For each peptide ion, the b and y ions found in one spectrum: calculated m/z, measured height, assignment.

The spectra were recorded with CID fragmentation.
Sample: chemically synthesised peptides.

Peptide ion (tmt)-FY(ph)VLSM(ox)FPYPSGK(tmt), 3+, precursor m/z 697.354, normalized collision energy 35
```
217.152:10 "y2^2"
260.668:70 "y3^2"
309.195:350 "y4^2"
376.276:100 "y1"
377.239:30 "b1"
390.726:20 "y5^2"
433.297:150 "y2"
439.253:599 "y6^2"
512.787:280 "y7^2"
520.329:100 "y3"
586.305:60 "y8^2"
617.382:999 "y4"
620.268:60 "b2"
629.821:70 "y9^2"
686.363:80 "y10^2"
719.337:30 "b3"
780.445:90 "y5"
832.421:130 "b4"
877.498:310 "y6"
919.453:30 "b5"
1024.567:30 "y7"
1066.488:180 "b6"
1213.557:380 "b7"
1473.673:100 "b9"
```

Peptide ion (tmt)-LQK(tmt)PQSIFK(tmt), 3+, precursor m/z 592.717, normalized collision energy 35
```
188.642:20 "y1^2"
343.254:280 "b1"
376.276:220 "y1"
414.789:999 "b3^2"
471.313:320 "b2"
474.789:80 "y6^2"
523.344:659 "y2"
527.345:519 "b5^2"
570.861:719 "b6^2"
627.403:360 "b7^2"
636.428:240 "y3"
653.418:440 "y7^2"
700.937:300 "b8^2"
717.448:859 "y8^2"
723.460:380 "y4"
828.571:160 "b3"
851.519:40 "y5"
948.572:679 "y6"
1053.682:20 "b5"
1253.798:20 "b7"
```

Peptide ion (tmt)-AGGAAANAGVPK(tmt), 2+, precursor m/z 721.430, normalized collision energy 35
```
301.207:30 "b1"
358.229:20 "b2"
376.276:50 "y1"
415.250:40 "b3"
473.328:999 "y2"
486.287:90 "b4"
557.324:110 "b5"
572.397:30 "y3"
628.362:110 "b6"
629.418:140 "y4"
700.456:180 "y5"
742.405:110 "b7"
813.442:130 "b8"
814.498:140 "y6"
870.463:260 "b9"
885.536:70 "y7"
956.573:40 "y8"
969.531:589 "b10"
1027.610:10 "y9"
1084.631:30 "y10"
1141.653:50 "y11"
```

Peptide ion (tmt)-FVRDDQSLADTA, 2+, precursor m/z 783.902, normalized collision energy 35
```
495.764:20 "b6^2"
539.280:20 "b7^2"
595.822:70 "b8^2"
631.341:60 "b9^2"
632.408:70 "b3"
688.854:999 "b10^2"
705.341:40 "y7"
739.378:190 "b11^2"
747.435:60 "b4"
862.462:130 "b5"
990.521:10 "b6"
1077.553:10 "b7"
1190.637:20 "b8"
1261.674:10 "b9"
```

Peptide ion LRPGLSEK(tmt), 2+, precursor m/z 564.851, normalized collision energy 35
```
270.192:250 "b2"
312.695:10 "b6^2"
353.221:10 "y4^2"
376.276:230 "y1"
377.216:30 "b7^2"
424.267:10 "b4"
430.258:589 "y6^2"
505.318:80 "y2"
508.309:100 "y7^2"
537.351:90 "b5"
592.350:160 "y3"
624.383:30 "b6"
705.434:60 "y4"
753.425:130 "b7"
762.456:50 "y5"
859.509:999 "y6"
```

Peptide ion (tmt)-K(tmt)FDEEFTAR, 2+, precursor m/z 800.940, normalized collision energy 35
```
376.682:70 "y6^2"
489.787:10 "b4^2"
494.272:350 "y4"
554.308:110 "b5^2"
587.428:150 "b1"
623.315:220 "y5"
627.842:130 "b6^2"
678.366:80 "b7^2"
713.885:130 "b8^2"
734.497:140 "b2"
752.357:899 "y6"
849.523:999 "b3"
867.384:70 "y7"
978.566:200 "b4"
1014.453:150 "y8"
1107.609:330 "b5"
1254.677:50 "b6"
1355.725:20 "b7"
1426.762:100 "b8"
```

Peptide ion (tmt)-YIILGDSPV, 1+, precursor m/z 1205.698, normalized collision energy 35
```
393.234:60 "b1"
506.318:150 "b2"
619.402:240 "b3"
732.486:250 "b4"
789.507:100 "b5"
904.534:999 "b6"
991.566:719 "b7"
1088.619:30 "b8"
```

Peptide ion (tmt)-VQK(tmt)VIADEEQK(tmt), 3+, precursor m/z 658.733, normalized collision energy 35
```
329.239:60 "b1"
376.276:110 "y1"
407.781:120 "b3^2"
457.297:320 "b2"
474.745:30 "y6^2"
504.334:120 "y2"
513.857:410 "b5^2"
531.287:10 "y7^2"
549.376:180 "b6^2"
580.822:30 "y8^2"
606.889:999 "b7^2"
633.377:110 "y3"
671.411:90 "b8^2"
735.932:150 "b9^2"
759.451:40 "y9^2"
762.419:290 "y4"
799.961:90 "b10^2"
814.555:50 "b3"
823.480:160 "y10^2"
877.446:100 "y5"
913.624:10 "b4"
948.484:150 "y6"
1026.708:10 "b5"
1061.568:60 "y7"
1160.636:60 "y8"
1212.772:10 "b7"
```

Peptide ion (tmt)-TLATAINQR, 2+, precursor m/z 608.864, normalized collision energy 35
```
175.119:64 "y1"
303.178:204 "y2"
331.218:430 "b1"
417.220:97 "y3"
443.759:32 "y8^2"
444.302:430 "b2"
515.339:537 "b3"
530.305:140 "y4"
601.342:183 "y5"
616.387:269 "b4"
687.424:999 "b5"
702.389:526 "y6"
773.426:774 "y7"
800.508:859 "b6"
886.510:817 "y8"
914.551:387 "b7"
1042.609:269 "b8"
```

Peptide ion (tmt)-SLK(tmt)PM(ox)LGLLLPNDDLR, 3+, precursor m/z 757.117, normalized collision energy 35
```
288.203:509 "y2"
317.202:20 "b1"
365.180:20 "y6^2"
394.276:170 "b3^2"
403.230:220 "y3"
430.286:30 "b2"
442.802:20 "b4^2"
516.320:80 "b5^2"
518.257:20 "y4"
563.317:10 "y10^2"
572.862:90 "b6^2"
601.373:170 "b7^2"
632.300:40 "y5"
657.915:509 "b8^2"
693.376:70 "y12^2"
714.457:599 "b9^2"
729.353:689 "y6"
741.903:170 "y13^2"
770.999:759 "b10^2"
787.544:130 "b3"
819.525:10 "b11^2"
842.437:250 "y7"
876.547:30 "b12^2"
884.597:30 "b4"
920.532:40 "y14^2"
934.060:320 "b13^2"
955.521:200 "y8"
977.074:40 "y15^2"
991.573:999 "b14^2"
1048.115:70 "b15^2"
1068.605:40 "y9"
1125.626:130 "y10"
1238.710:30 "y11"
1314.822:20 "b8"
1427.906:40 "b9"
1482.798:50 "y13"
1540.990:70 "b10"
```

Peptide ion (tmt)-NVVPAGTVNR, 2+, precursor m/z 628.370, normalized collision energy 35
```
273.653:10 "y5^2"
309.172:30 "y6^2"
344.213:300 "b1"
388.230:10 "y3"
443.282:579 "b2"
542.350:879 "b3"
546.299:30 "y5"
617.337:20 "y6"
639.403:10 "b4"
710.440:70 "b5"
714.389:999 "y7"
767.461:50 "b6"
813.458:420 "y8"
868.509:110 "b7"
912.526:220 "y9"
967.577:80 "b8"
1081.620:100 "b9"
```

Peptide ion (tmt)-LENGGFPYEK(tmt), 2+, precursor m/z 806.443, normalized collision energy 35
```
343.254:130 "b1"
376.276:230 "y1"
472.297:230 "b2"
505.318:110 "y2"
586.340:150 "b3"
643.361:110 "b4"
668.382:60 "y3"
700.383:280 "b5"
765.434:999 "y4"
847.451:589 "b6"
912.503:140 "y5"
944.504:20 "b7"
969.524:120 "y6"
1026.546:230 "y7"
1107.567:100 "b8"
1140.589:260 "y8"
1236.610:260 "b9"
1269.631:180 "y9"
```